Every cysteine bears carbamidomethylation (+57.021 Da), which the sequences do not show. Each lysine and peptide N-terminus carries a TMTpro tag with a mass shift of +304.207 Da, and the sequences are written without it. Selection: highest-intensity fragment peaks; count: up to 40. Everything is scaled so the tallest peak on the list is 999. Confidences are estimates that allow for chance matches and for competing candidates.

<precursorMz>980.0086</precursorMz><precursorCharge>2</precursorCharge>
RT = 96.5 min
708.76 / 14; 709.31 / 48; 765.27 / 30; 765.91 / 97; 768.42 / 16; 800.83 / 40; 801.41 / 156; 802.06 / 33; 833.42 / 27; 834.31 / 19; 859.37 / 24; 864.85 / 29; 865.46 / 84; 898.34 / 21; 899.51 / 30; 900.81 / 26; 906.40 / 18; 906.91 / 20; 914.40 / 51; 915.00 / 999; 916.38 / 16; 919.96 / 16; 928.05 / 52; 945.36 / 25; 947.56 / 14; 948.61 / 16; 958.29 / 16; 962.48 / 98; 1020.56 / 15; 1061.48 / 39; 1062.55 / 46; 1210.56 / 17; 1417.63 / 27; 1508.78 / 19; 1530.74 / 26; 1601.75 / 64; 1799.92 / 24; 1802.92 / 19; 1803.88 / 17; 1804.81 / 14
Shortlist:
* NWEVNNPEELAQVL - 85%
Modified residues: only the fixed ones | Theoretical neutral mass: 1958.0070 Da | Precursor error: -2.2 ppm | Explained intensity: 11% | Taxon: Streptomyces formicae | Observed mass: 1958.003 Da | Order taken from the database: N1-V4, E8-L14
Peak annotations:
801.41: y7
1061.48: b6
833.42: b4
1799.92: a13
898.34: y8

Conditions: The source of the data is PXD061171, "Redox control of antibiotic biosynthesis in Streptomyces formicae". The sample material stems from Streptomyces formicae. The study examines how the formicamycin biosynthetic gene cluster in Streptomyces formicae is regulated by its pathway-specific regulators, including the redox-sensitive MarR-family repressor ForJ. Whole-cell proteomics compared wild type with a forJ deletion mutant grown on solid medium, using TMT16plex multiplexing with high-pH reversed-phase fractionation. The sample: material: whole-cell biomass; medium: SFM agar; time: 5 days growth. The digesting enzyme was trypsin. Mass spectrometer: Orbitrap Eclipse. Fragmentation method: CID. Fragment masses are of low resolution, good to about 0.5 m/z.